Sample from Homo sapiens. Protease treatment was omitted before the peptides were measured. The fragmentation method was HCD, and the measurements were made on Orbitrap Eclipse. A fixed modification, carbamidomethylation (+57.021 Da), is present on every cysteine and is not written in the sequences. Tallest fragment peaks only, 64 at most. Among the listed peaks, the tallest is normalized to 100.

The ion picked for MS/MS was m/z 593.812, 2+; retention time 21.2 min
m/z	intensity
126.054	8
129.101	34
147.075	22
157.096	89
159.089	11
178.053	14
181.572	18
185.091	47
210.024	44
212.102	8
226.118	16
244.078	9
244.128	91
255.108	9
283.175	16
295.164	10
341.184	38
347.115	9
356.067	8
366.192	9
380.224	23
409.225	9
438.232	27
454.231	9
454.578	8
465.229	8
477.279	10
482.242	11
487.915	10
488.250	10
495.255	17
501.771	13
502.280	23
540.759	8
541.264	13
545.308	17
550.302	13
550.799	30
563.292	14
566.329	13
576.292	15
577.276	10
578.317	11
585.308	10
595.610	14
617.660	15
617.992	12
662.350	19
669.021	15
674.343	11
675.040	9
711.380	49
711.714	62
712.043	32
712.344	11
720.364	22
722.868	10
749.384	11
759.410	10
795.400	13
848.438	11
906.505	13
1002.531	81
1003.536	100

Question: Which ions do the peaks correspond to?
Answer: 147.075 [y1]; 244.128 [y2]; 341.184 [y3]; 438.232 [y4]; 495.255 [y5]; 720.364 [y7]; 1002.531 [y10]; 501.771 [y10 2+]; 550.302 [y11 2+]; 185.091 [b2]; 749.384 [b8]; 226.118 [y2-H2O]; 366.192 [b8-H2O 2+]; 157.096 [a2]; 585.308 [prec-NH3 2+]; 283.175 [internal PGK]; 477.279 [internal PPGKP]; 1003.536 [y10 iso1]

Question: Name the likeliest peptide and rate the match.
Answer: SPPGKPQGPPPQ
P(correct): 99%